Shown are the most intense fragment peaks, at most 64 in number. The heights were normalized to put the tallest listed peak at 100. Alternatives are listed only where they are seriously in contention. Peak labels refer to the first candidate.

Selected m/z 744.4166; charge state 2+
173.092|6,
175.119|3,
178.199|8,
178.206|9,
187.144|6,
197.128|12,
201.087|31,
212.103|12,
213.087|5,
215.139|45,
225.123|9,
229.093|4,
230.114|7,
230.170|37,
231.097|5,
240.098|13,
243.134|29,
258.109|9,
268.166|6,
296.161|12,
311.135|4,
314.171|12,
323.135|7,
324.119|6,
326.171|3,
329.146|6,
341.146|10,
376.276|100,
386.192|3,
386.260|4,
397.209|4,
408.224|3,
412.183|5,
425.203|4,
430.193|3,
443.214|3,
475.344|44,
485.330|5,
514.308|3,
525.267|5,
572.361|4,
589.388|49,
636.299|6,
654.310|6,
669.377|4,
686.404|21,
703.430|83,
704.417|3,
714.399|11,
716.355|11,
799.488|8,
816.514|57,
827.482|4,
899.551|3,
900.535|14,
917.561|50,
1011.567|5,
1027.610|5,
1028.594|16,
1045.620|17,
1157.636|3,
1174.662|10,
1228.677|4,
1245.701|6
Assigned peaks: 376.276 (y1+); 475.344 (y2+); 589.388 (y3+); 703.430 (y4+); 816.514 (y5+); 917.561 (y6+); 1045.620 (y7+); 1174.662 (y8+); 1245.701 (y9+); 243.134 (b2+); 314.171 (b3+); 443.214 (b4+); 572.361 (y3-NH3+); 686.404 (y4-NH3+); 799.488 (y5-NH3+); 899.551 (y6-H2O+); 900.535 (y6-NH3+); 1027.610 (y7-H2O+); 1028.594 (y7-NH3+); 514.308 (y7-H2O++); 1157.636 (y8-NH3+); 1228.677 (y9-NH3+); 225.123 (b2-H2O+); 296.161 (b3-H2O+); 425.203 (b4-H2O+); 654.310 (b6-H2O+); 215.139 (a2+); 173.092 (int. AE-CO); 201.087 (int. AE); 212.103 (int. QT-H2O); 229.093 (int. NN); 230.114 (int. QT); 240.098 (int. EQ-H2O); 258.109 (int. EQ); 311.135 (int. AEQ-H2O); 329.146 (int. AEQ); 430.193 (int. AEQT); 230.170 (whole tag)
Candidate: ELAEQTLNNVK[+229.1629]
ID confidence: secure
Theoretical neutral mass: 1486.8194 Da | Matched intensity: 83% | Backbone bonds with an ion: 9 of 10 | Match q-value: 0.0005 | Taxon: Mus musculus

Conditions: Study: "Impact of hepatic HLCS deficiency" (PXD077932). The origin of the sample is Mus musculus. Sample conditions: run type: fraction series; material: liver; genotype: Hlcs floxed; time: 24 h fasted; tmt mix: eGFP-injected control and iCre-injected Hlcs liver knockout; fraction: 12. The proteins had been digested by trypsin. Tandem mass spectra were obtained on Orbitrap Fusion Lumos by means of HCD fragmentation.